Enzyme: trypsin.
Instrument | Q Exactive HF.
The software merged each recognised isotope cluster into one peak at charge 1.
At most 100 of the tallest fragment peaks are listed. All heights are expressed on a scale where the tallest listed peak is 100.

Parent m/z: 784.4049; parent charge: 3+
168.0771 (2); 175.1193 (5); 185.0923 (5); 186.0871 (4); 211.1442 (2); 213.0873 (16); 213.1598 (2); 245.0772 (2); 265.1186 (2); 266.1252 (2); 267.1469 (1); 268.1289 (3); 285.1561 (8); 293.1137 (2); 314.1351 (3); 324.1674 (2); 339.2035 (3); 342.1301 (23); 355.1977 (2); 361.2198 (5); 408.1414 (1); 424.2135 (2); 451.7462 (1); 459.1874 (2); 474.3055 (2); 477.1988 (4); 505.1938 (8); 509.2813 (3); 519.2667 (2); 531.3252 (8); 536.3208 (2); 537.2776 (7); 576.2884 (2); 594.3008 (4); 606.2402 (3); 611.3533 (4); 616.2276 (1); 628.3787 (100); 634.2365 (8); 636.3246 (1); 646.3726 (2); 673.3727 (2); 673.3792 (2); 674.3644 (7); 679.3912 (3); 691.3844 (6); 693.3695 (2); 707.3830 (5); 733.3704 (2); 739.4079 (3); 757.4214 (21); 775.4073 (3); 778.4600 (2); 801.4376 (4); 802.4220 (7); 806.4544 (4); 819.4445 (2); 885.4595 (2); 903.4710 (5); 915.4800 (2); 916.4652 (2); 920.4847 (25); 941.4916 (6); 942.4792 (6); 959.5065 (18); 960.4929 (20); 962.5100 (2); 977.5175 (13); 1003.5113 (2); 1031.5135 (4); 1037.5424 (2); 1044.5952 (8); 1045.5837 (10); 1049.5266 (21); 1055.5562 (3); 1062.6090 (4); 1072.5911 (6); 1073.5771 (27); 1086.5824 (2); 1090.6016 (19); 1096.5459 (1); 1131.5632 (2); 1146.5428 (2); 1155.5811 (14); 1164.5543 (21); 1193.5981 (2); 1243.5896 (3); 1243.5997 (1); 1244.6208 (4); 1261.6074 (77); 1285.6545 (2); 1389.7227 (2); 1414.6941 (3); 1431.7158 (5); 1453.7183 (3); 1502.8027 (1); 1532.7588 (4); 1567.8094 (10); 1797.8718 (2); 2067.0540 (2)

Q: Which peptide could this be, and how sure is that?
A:
- QGVVGLHQTGIPDEYEPGLSVR, probability 99%

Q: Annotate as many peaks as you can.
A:
b2-H2O	168.0771
y1	175.1193
int PD-CO	185.0923
b2	186.0871
int IP	211.1442
int PD	213.0873
int DE	245.0772
int EY-CO	265.1186
int HQ	266.1252
b3-H2O	267.1469
b3-NH3	268.1289
b3	285.1561
int EY	293.1137
int PDE	342.1301
int PGLS	355.1977
y3	361.2198
int DEY	408.1414
b9-H2O(2+)	451.7462
y4	474.3055
int PDEY	505.1938
y5	531.3252
b6-H2O	536.3208
y6-NH3	611.3533
y6	628.3787
int PDEYE	634.2365
b7-H2O	673.3792
b7-NH3	674.3644
b7	691.3844
y7-H2O	739.4079
y7	757.4214
b8-H2O	801.4376
b8-NH3	802.4220
b8	819.4445
b9-NH3	903.4710
b10-H2O	959.5065
b10-NH3	960.4929
b10	977.5175
y9-H2O	1031.5135
y9	1049.5266
a11	1062.6090
b11-H2O	1072.5911
b11-NH3	1073.5771
b11	1090.6016
y10-H2O	1146.5428
y10	1164.5543
y11-H2O	1243.5997
y11	1261.6074
b13-NH3	1285.6545
b14-NH3	1414.6941
b14	1431.7158
y14	1532.7588
y16	1797.8718
y19	2067.0540

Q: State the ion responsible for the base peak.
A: The annotation at m/z 628.3787 is y6, which stands for the last 6 residues (PGLSVR), charge 1+.

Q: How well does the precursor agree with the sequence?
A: Taking 784.4045 as the calculated m/z, the error equals +0.5 ppm.

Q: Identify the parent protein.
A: Major membrane protein I (mmpI2, A0ABY3YUV1), residues 410 to 431.

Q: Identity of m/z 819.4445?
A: m/z: 819.4445 | Ion: b8 | Description: the first 8 residues (QGVVGLHQ), charge 1+